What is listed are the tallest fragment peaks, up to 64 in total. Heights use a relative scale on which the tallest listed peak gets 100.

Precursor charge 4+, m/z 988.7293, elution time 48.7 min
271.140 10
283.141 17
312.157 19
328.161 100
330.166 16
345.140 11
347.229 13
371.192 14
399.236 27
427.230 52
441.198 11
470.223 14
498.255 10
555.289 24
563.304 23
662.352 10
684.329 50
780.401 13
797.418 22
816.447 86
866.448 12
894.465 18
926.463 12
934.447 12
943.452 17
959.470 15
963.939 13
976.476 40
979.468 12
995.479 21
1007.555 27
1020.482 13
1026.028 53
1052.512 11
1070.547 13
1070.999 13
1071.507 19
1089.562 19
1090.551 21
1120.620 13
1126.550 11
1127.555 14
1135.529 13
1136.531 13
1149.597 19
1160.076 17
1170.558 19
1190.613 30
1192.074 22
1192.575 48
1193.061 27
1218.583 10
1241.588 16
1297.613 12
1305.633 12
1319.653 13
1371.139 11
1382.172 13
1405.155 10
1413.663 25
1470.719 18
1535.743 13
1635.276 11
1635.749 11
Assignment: [+57.0215]-VGNVQELSELSEQVLETLHDAM[+15.9949]HETLC[+57.0215]PGVTDISK
Confidence: 60%
Not ruled out: [+57.0215]-VGNVQELSELSEQVLETLHDAMH[+15.9949]ETLC[+57.0215]PGVTDISK (confidence 5%); [+57.0215]-VGNVQELSELSEQVLETLH[+15.9949]DAMHETLC[+57.0215]PGVTDISK (confidence 5%); another sequence or form (confidence 30%)
Positional isomers that this scan does not fully resolve.
Measured neutral mass: 3950.888 Da
Fragment ions for the leading candidate: 271.14 = int GNV, 312.16 = int ELS-H2O, 328.16 = b3, 330.17 = int ELS, 345.14 = int SEQ, 347.23 = y3, 371.19 = int QEL, 399.24 = a4, 427.23 = b4, 470.22 = int PGVTD, 555.29 = b5, 563.30 = y5, 684.33 = b6, 797.42 = b7, 816.45 = y8, 866.45 = b8-H2O, 963.94 = y17(2+), 976.48 = y9, 995.48 = b9-H2O, 1020.48 = y18(2+), 1052.51 = y28(3+), 1071.00 = y19(2+), 1071.51 = y19(2+) M+1, 1089.56 = y10, 1135.53 = y20(2+), 1160.08 = y21-CH4SO(2+), 1190.61 = y11, 1192.07 = y21(2+), 1192.58 = y21(2+) M+1, 1241.59 = y22(2+), 1305.63 = y23(2+), 1319.65 = y12, 1405.16 = y25-NH3(2+), 1413.66 = y25(2+), 1470.72 = b13

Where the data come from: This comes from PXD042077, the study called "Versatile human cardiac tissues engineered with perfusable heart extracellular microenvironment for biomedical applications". Source species: Sus scrofa domesticus. Sample conditions: material: decellularized heart extracellular matrix hydrogel. Proteins were subjected to digestion with trypsin. Spectra from Q Exactive HF, fragmentation method HCD.